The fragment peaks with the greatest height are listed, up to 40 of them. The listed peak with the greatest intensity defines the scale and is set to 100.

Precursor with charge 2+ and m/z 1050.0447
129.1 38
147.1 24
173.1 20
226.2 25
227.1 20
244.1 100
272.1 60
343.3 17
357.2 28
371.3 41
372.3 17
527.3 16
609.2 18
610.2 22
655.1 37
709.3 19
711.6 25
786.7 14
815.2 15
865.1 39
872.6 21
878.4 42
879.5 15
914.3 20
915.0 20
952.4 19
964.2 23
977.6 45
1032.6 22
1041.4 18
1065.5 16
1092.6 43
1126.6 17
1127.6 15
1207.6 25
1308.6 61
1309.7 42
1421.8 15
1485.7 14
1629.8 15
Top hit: TAVVVGC[+47.9847]ITDDVRIHDIPK
Estimated confidence: good, 90%
Chemical formula: C89H151N25O31S
Theoretical neutral mass: 2098.0729 Da
Precursor mass error: +0.9 ppm
Matched intensity: 77%
Bonds covered: 14 of 18
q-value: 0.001
Neutral mass: 2098.075 Da
Order taken from the database: T1-A2, R13-I14, H15-D16, I17-P18
Explained peaks:
129.1: y1-H2O
147.1: y1
173.1: b2
226.2: y2-H2O
244.1: y2 or a3
272.1: b3
343.3: a4
357.2: y3
371.3: b4
527.3: b6
609.2: y5
655.1: y11²⁺
711.6: y12²⁺
786.7: y13²⁺
815.2: y14²⁺
865.1: y15²⁺
878.4: y7
879.5: y7 M+1
964.2: y17²⁺
977.6: y8
1092.6: y9
1207.6: y10
1308.6: y11
1309.7: y11 M+1
1421.8: y12
1629.8: y14

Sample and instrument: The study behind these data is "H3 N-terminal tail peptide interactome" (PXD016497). Source organism: Xenopus laevis. Sample details: material: egg extract; extract: biotinylated H3.3 N-terminal tail peptide pull-down, streptavidin beads. Digestion was done with trypsin. Mass spectrometer: Orbitrap Fusion. Fragmentation method: HCD. MS2 resolution: low (0.5 m/z tolerance).